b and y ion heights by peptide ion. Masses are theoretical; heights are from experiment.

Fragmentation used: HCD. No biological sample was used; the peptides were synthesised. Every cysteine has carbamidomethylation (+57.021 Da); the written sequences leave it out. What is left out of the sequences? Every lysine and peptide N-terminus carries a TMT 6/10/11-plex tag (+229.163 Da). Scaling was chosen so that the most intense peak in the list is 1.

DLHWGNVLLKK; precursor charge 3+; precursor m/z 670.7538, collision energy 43
345.197 | 1.00 b1
458.281 | 0.49 b2
595.340 | 0.41 b3
376.276 | 0.24 y1
419.724 | 0.11 b5(2+)
952.484 | 0.10 b6
733.534 | 0.08 y2
476.746 | 0.07 b6(2+)
846.618 | 0.06 y3
781.419 | 0.04 b4
959.702 | 0.04 y4
298.174 | 0.03 b3(2+)
391.213 | 0.03 b4(2+)
838.441 | 0.03 b5
1051.552 | 0.03 b7
480.355 | 0.02 y4(2+)
526.280 | 0.02 b7(2+)
615.421 | 0.02 y7(2+)
708.461 | 0.02 y8(2+)
1164.636 | 0.02 b8
367.270 | 0.01 y2(2+)
423.812 | 0.01 y3(2+)
1229.835 | 0.01 y7
1415.914 | 0.01 y8

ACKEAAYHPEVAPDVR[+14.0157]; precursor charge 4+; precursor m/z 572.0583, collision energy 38
288.203 | 1.00 y2
545.310 | 0.47 b6(2+)
626.842 | 0.46 b7(2+)
572.304 | 0.40 b11(3+)
670.388 | 0.19 y6
571.320 | 0.16 y5
189.135 | 0.13 y1
500.283 | 0.13 y4
509.791 | 0.13 b5(2+)
695.371 | 0.13 b8(2+)
896.484 | 0.10 y8
539.282 | 0.09 b10(3+)
799.431 | 0.09 y7
448.745 | 0.08 y8(2+)
628.334 | 0.08 b13(3+)
474.273 | 0.06 b4(2+)
463.917 | 0.04 b8(3+)
250.645 | 0.02 y4(2+)
301.207 | 0.02 b1
409.752 | 0.02 b3(2+)
595.983 | 0.02 b12(3+)
1089.613 | 0.02 b6
1252.676 | 0.02 b7
403.230 | 0.01 y3

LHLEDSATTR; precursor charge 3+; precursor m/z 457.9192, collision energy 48
343.254 | 1.00 b1
480.313 | 0.36 b2
175.119 | 0.25 y1
240.660 | 0.15 b2(2+)
535.283 | 0.12 y5
276.167 | 0.06 y2
377.214 | 0.06 y3
448.251 | 0.04 y4
650.310 | 0.04 y6
779.353 | 0.03 y7
297.202 | 0.02 b3(2+)
361.724 | 0.02 b4(2+)
419.237 | 0.02 b5(2+)

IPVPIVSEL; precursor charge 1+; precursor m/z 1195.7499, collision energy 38
343.254 | 1.00 b1
539.375 | 0.40 b3
440.307 | 0.32 b2
657.382 | 0.08 y6
749.512 | 0.06 b5
348.177 | 0.03 y3
261.145 | 0.02 y2
447.245 | 0.02 y4
636.428 | 0.02 b4
848.581 | 0.02 b6
853.503 | 0.01 y8

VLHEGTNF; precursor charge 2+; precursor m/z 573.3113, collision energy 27
490.772 | 1.00 b7(2+)
433.750 | 0.38 b6(2+)
579.382 | 0.36 b3
383.226 | 0.23 b5(2+)
708.424 | 0.18 b4
280.129 | 0.16 y2
354.716 | 0.14 b4(2+)
866.493 | 0.12 b6
442.323 | 0.11 b2
567.241 | 0.09 y5
765.446 | 0.09 b5
381.177 | 0.05 y3
329.239 | 0.04 b1
438.198 | 0.03 y4
704.300 | 0.03 y6
166.086 | 0.02 y1

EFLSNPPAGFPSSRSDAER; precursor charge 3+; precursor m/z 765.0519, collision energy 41
175.119 | 1.00 y1
375.199 | 0.96 y3
506.281 | 0.89 b2
359.213 | 0.84 b1
820.440 | 0.84 b5
619.365 | 0.59 b3
706.397 | 0.58 b4
737.358 | 0.42 y14(2+)
688.831 | 0.15 y13(2+)
502.741 | 0.14 y9(2+)
577.258 | 0.13 y5
837.895 | 0.08 y16(2+)
604.786 | 0.07 y11(2+)
959.978 | 0.07 b16(2+)
967.971 | 0.07 y18(2+)
794.379 | 0.06 y15(2+)
1004.476 | 0.06 y9
1060.018 | 0.06 b18(2+)
490.226 | 0.05 y4
304.162 | 0.04 y2
640.305 | 0.03 y12(2+)
1376.655 | 0.03 y13
576.276 | 0.02 y10(2+)

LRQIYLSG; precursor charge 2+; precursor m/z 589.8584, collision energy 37
452.284 | 1.00 b5(2+)
508.826 | 0.52 b6(2+)
163.071 | 0.34 y2
370.753 | 0.32 b4(2+)
903.561 | 0.26 b5
552.342 | 0.23 b7(2+)
740.498 | 0.14 b4
499.355 | 0.08 b2
276.155 | 0.07 y3
1016.645 | 0.07 b6
627.414 | 0.06 b3
343.254 | 0.05 b1
836.462 | 0.05 y7

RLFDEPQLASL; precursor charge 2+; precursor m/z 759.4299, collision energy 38
558.306 | 1.00 b7(2+)
614.848 | 0.33 b8(2+)
761.451 | 0.23 b4
650.367 | 0.19 b9(2+)
445.750 | 0.17 b5(2+)
494.277 | 0.17 b6(2+)
1115.605 | 0.15 b7
219.134 | 0.13 y2
890.493 | 0.09 b5
132.102 | 0.05 y1
693.883 | 0.04 b10(2+)
386.271 | 0.03 b1
628.366 | 0.03 y6
646.424 | 0.02 b3
1228.689 | 0.02 b8
290.171 | 0.01 y3
987.546 | 0.01 b6
1299.726 | 0.01 b9

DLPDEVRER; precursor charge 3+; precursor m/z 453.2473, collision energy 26
344.690 | 1.00 y5(2+)
280.169 | 0.84 y4(2+)
670.361 | 0.54 b4
345.197 | 0.34 b1
507.272 | 0.31 y8(2+)
799.404 | 0.28 b5
458.281 | 0.21 b2
592.311 | 0.17 b8(2+)
175.119 | 0.11 y1
450.730 | 0.04 y7(2+)
527.790 | 0.04 b7(2+)
304.162 | 0.02 y2
402.204 | 0.01 y6(2+)

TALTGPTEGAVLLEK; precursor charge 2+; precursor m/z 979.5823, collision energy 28
515.339 | 1.00 b3
616.387 | 0.90 b4
376.276 | 0.66 y1
673.408 | 0.57 b5
1342.778 | 0.52 y11
402.255 | 0.49 b2
958.613 | 0.45 y7
1443.826 | 0.43 y12
505.318 | 0.40 y2
618.402 | 0.37 y3
731.486 | 0.36 y4
1000.551 | 0.36 b8
1285.756 | 0.32 y10
331.218 | 0.31 b1
1227.678 | 0.21 b11
1128.610 | 0.17 b10
830.555 | 0.15 y5
1340.762 | 0.15 b12
1556.910 | 0.13 y13
1582.889 | 0.13 b14
1453.846 | 0.10 b13
1087.656 | 0.09 y8
871.509 | 0.08 b7
1627.947 | 0.08 y14
901.592 | 0.07 y6
1057.573 | 0.06 b9
722.416 | 0.03 y12(2+)
778.958 | 0.03 y13(2+)
671.893 | 0.02 y11(2+)

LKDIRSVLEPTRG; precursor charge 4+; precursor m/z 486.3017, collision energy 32
408.273 | 1.00 b3(2+)
564.330 | 0.80 y10(2+)
430.241 | 0.11 y4
504.989 | 0.11 b9(3+)
362.246 | 0.03 b5(3+)
559.283 | 0.02 y5
571.022 | 0.02 b11(3+)
672.367 | 0.02 y6
461.974 | 0.01 b8(3+)
464.815 | 0.01 b4(2+)
537.340 | 0.01 b10(3+)
858.468 | 0.01 y8

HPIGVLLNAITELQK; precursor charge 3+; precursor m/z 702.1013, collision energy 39
367.229 | 1.00 b1
423.774 | 0.70 b6(2+)
572.856 | 0.49 b9(2+)
847.509 | 0.49 y5
504.334 | 0.47 y2
376.276 | 0.45 y1
537.337 | 0.40 b8(2+)
733.456 | 0.34 b5
617.418 | 0.33 y3
317.697 | 0.29 b4(2+)
480.316 | 0.25 b7(2+)
846.540 | 0.24 b6
746.461 | 0.18 y4
634.387 | 0.15 b4
960.593 | 0.12 y6
577.366 | 0.10 b3
959.624 | 0.09 b7
1073.667 | 0.06 b8
1145.673 | 0.06 y8
1144.704 | 0.05 b9
289.187 | 0.03 b3(2+)
1031.630 | 0.03 y7
309.213 | 0.02 y3(2+)
464.282 | 0.02 b2
679.922 | 0.01 b11(2+)
1257.788 | 0.01 b10
1258.757 | 0.01 y9

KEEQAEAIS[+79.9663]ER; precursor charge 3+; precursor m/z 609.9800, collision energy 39
587.329 | 1.00 b6(2+)
175.119 | 0.95 y1
622.848 | 0.65 b7(2+)
487.290 | 0.48 b4(2+)
423.260 | 0.43 b3(2+)
522.808 | 0.35 b5(2+)
358.739 | 0.29 b2(2+)
304.162 | 0.19 y2
294.218 | 0.09 b1(2+)
679.390 | 0.07 b8(2+)
845.513 | 0.05 b3
973.572 | 0.03 b4
1173.652 | 0.03 b6

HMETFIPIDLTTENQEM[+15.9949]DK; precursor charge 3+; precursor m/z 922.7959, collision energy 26
988.512 | 1.00 b6
657.342 | 0.37 b9(2+)
767.381 | 0.28 y4
875.428 | 0.27 b5
1009.482 | 0.27 y6
889.938 | 0.19 y13(2+)
376.276 | 0.18 y1
638.338 | 0.18 y3
494.760 | 0.17 b6(2+)
713.884 | 0.15 b10(2+)
438.218 | 0.14 b5(2+)
895.439 | 0.14 y5
1138.525 | 0.14 y7
491.303 | 0.13 y2
764.408 | 0.11 b11(2+)
543.286 | 0.10 b7(2+)
1239.572 | 0.10 y8
505.245 | 0.08 y6(2+)
620.290 | 0.08 y8(2+)
1000.503 | 0.07 b15(2+)
1198.649 | 0.07 b8
879.453 | 0.05 b13(2+)
936.474 | 0.05 b14(2+)
1313.676 | 0.05 b9
1340.620 | 0.05 y9
599.828 | 0.04 b8(2+)
627.312 | 0.04 b3
670.814 | 0.04 y9(2+)
728.360 | 0.04 b4
946.480 | 0.04 y14(2+)
1065.025 | 0.04 b16(2+)
364.684 | 0.03 b4(2+)
448.223 | 0.03 y5(2+)
569.766 | 0.03 y7(2+)
1426.760 | 0.03 b10
1527.808 | 0.03 b11
367.229 | 0.02 b1
498.270 | 0.02 b2
727.356 | 0.02 y10(2+)